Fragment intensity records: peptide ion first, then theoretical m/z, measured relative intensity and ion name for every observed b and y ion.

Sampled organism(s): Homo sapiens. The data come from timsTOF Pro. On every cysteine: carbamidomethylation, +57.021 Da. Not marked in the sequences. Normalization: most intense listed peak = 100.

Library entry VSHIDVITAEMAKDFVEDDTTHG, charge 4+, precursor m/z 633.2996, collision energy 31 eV
314.146 <46%> y3
324.167 <58%> b3
415.194 <41%> y4
433.243 <32%> b8++
437.251 <29%> b4
530.221 <23%> y5
552.278 <93%> b5
634.321 <8%> b12++
645.247 <28%> y6
651.346 <67%> b6
667.797 <39%> y12++
698.369 <36%> b13++
733.317 <100%> y13++
755.882 <41%> b14++
764.430 <29%> b7
774.290 <5%> y7
797.838 <24%> y14++
833.357 <46%> y15++
865.478 <30%> b8
883.881 <36%> y16++
1065.557 <31%> b10
1135.454 <21%> y10

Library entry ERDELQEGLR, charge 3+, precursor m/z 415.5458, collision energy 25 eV
322.156 <100%> b5++
401.178 <72%> b3
474.267 <78%> y4
530.221 <56%> b4
602.326 <22%> y5
643.305 <62%> b5
771.363 <59%> b6

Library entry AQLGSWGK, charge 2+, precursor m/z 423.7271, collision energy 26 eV
204.134 <100%> y2
390.214 <53%> y3
457.241 <22%> b5
477.246 <25%> y4
534.267 <67%> y5
647.351 <71%> y6
775.410 <8%> y7

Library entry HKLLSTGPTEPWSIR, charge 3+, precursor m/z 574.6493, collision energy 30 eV
266.161 <25%> b2
288.203 <33%> y2
329.687 <54%> y5++
369.219 <33%> b7++
375.235 <50%> y3
492.329 <70%> b4
493.259 <37%> y8++
521.769 <37%> y9++
532.790 <42%> b10++
561.314 <49%> y4
579.361 <11%> b5
658.367 <100%> y5
680.409 <13%> b6
737.430 <28%> b7
787.410 <39%> y6
888.457 <25%> y7
935.531 <33%> b9
985.510 <30%> y8
1042.532 <20%> y9
1064.573 <36%> b10

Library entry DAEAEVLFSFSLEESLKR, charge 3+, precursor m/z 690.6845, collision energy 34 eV
316.114 <72%> b3
416.298 <82%> y3
516.194 <77%> b5
554.803 <79%> y9++
598.320 <43%> y10++
671.854 <96%> y11++
728.396 <97%> y12++
777.930 <66%> y13++
842.451 <43%> y14++
874.499 <55%> y7
877.970 <72%> y15++
942.491 <100%> y16++
961.531 <45%> y8
1108.600 <18%> y9
1195.632 <50%> y10

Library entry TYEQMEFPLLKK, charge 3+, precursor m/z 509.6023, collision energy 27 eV
265.118 <27%> b2
275.208 <64%> y2
299.718 <88%> y5++
373.252 <64%> y6++
388.292 <37%> y3
394.161 <52%> b3
501.376 <100%> y4
522.219 <42%> b4
598.429 <82%> y5
653.260 <59%> b5
745.497 <31%> y6
782.303 <34%> b6
874.540 <47%> y7
1005.580 <59%> y8

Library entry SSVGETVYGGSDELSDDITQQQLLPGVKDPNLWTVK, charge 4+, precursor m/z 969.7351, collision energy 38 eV
274.140 <35%> b3
460.204 <25%> b5
533.308 <26%> y4
561.251 <28%> b6
646.392 <32%> y5
660.320 <45%> b7
677.380 <100%> y12++
733.922 <31%> y13++
790.464 <24%> y14++
823.383 <41%> b8
854.493 <56%> y15++
857.488 <26%> y7
880.405 <14%> b9
918.523 <84%> y16++
937.426 <22%> b10
972.515 <9%> y8
982.552 <45%> y17++
1024.458 <8%> b11
1033.076 <97%> y18++
1089.618 <35%> y19++
1100.610 <8%> y9
1139.485 <8%> b12
1147.131 <29%> y20++
1204.645 <34%> y21++
1248.161 <37%> y22++
1256.700 <8%> y11
1268.528 <40%> b13
1304.703 <12%> y23++
1353.753 <27%> y12
1381.612 <22%> b14
1698.698 <10%> b17

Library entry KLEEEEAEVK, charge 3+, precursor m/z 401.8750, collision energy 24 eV
242.186 <40%> b2
246.181 <52%> y2
288.155 <5%> y5++
315.161 <10%> b5++
371.229 <26%> b3
375.224 <37%> y3
446.261 <100%> y4
500.271 <42%> b4
575.304 <26%> y5
629.314 <98%> b5
704.346 <31%> y6
758.357 <39%> b6

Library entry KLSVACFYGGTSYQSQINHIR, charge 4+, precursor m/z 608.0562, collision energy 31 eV
288.203 <32%> y2
403.715 <77%> b7++
425.262 <36%> y3
428.287 <55%> b4
434.243 <65%> y7++
485.247 <38%> b8++
499.324 <49%> b5
539.305 <54%> y4
542.268 <54%> b10++
579.804 <68%> y9++
623.320 <62%> y10++
652.389 <69%> y5
659.354 <52%> b6
673.844 <47%> y11++
702.355 <100%> y12++
730.866 <60%> y13++
780.448 <39%> y6
806.423 <62%> b7
812.397 <55%> y14++
867.480 <59%> y7
995.538 <50%> y8
1158.601 <40%> y9

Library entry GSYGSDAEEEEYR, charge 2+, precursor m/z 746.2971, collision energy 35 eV
467.225 <100%> y3
596.267 <64%> y4
925.390 <55%> y7
1127.449 <91%> y9
1154.412 <39%> b11

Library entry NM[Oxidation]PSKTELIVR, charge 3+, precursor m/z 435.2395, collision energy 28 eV
274.187 <100%> y2
359.138 <19%> b3
387.271 <45%> y3
429.774 <40%> y7++
473.290 <25%> y8++
500.355 <44%> y4
595.334 <32%> y10++
629.398 <31%> y5
730.446 <39%> y6
804.356 <38%> b7
858.541 <20%> y7
945.573 <23%> y8
1042.625 <4%> y9